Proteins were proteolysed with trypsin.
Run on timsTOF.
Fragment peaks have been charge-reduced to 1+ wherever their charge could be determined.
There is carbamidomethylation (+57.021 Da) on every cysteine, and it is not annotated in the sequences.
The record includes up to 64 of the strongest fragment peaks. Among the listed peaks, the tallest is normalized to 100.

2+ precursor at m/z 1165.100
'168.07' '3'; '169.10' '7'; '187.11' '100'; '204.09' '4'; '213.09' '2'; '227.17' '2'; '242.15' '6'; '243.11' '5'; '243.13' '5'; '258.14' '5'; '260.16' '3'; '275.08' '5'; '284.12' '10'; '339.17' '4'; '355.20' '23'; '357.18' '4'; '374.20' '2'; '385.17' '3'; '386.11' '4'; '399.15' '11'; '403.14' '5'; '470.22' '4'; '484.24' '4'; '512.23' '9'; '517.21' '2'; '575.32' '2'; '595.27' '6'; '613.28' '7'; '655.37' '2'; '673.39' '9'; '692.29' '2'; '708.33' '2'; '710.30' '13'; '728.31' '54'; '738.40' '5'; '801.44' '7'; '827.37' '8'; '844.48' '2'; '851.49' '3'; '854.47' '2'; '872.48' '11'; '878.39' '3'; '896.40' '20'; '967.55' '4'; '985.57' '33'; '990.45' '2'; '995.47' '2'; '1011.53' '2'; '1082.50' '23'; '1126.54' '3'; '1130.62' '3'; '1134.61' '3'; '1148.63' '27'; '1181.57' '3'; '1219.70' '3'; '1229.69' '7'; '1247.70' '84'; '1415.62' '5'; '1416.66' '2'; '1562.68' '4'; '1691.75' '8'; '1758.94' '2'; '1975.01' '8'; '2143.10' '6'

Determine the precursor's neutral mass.
2328.185 Da, where the mass equals 2 times (m/z − 1.00728).

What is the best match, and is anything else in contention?
- KGSITSVQAIYVPADDLTDPAPA	99%

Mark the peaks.
y2 187.11
b12 1247.70
b10 985.57
b11 1148.63
y11 1082.50
y4 355.20
y9-18 896.40
b9 872.48
PADD internal 399.15
PAD internal 284.12
b7 673.39
PADDL internal 512.23
b19 1975.01
b8 801.44
b12-18 1229.69
PADDLT internal 613.28
b2-17 169.10
b21 2143.10
y3 258.14
y5 470.22
b10-18 967.55
a12 1219.70
TDPA internal 385.17
b11-18 1130.62
y12 1181.57
b7-18 655.37
DP internal 213.09
b17 1758.94
b9-18 854.47

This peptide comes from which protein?
ATP synthase F(1) complex catalytic subunit beta, mitochondrial (Atp5f1b, P56480), residues 351 to 373.

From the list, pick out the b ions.
b7, b8, b9, b10, b11, b12, b17, b19 and b21.

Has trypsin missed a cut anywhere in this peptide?
Cleavage did not occur after K1; the total is 1.